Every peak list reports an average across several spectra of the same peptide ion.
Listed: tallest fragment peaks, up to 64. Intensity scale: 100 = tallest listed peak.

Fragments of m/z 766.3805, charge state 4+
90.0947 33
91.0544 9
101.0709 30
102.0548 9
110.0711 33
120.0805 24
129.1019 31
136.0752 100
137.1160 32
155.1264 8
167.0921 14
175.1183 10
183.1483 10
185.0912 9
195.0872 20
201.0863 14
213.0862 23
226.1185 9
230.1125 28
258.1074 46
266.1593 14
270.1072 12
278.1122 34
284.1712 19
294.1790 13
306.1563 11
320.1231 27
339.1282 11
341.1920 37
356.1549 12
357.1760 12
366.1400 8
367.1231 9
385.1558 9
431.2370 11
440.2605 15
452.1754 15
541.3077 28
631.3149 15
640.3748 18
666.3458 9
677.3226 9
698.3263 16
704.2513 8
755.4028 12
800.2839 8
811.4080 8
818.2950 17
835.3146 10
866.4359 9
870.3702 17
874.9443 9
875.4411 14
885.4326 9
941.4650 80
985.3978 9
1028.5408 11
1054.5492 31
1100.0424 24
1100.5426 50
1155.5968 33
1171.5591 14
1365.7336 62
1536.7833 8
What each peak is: y2 +HK at 284.1712, y3 +G at 341.1920, y4 +V at 440.2605, y5 +T at 541.3077, y6 +V at 640.3748, y7 +D at 755.4028, y9 +GE at 941.4650, y10 +I at 1054.5492, y11 +T at 1155.5968, y13 +PL at 1365.7336, y17(2+) at 874.9443, y1-H2O at 129.1019, y2-H2O at 266.1593, y8-H2O at 866.4359, int GH-CO at 167.0921, int PD-CO at 185.0912, int GH at 195.0872, int PD at 213.0862, int PDG at 270.1072, int YN at 278.1122, int SSYN at 452.1754, E immonium at 102.0548, H immonium at 110.0711, Y immonium at 136.0752, y17(2+)+i at 875.4411
Candidate sequences:
#1 M[Oxidation]LHVTHKSSYNPDGNPLTIGEDVTVGHK - 0.85
Calculated mass: 3061.4927 Da
Share of listed intensity explained: 53%
Source protein: Protein YrdA (yrdA, P0A9W9)
Protein's organism: Escherichia coli

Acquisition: The sample analysed here came from Escherichia coli. Ion dissociation was performed by HCD.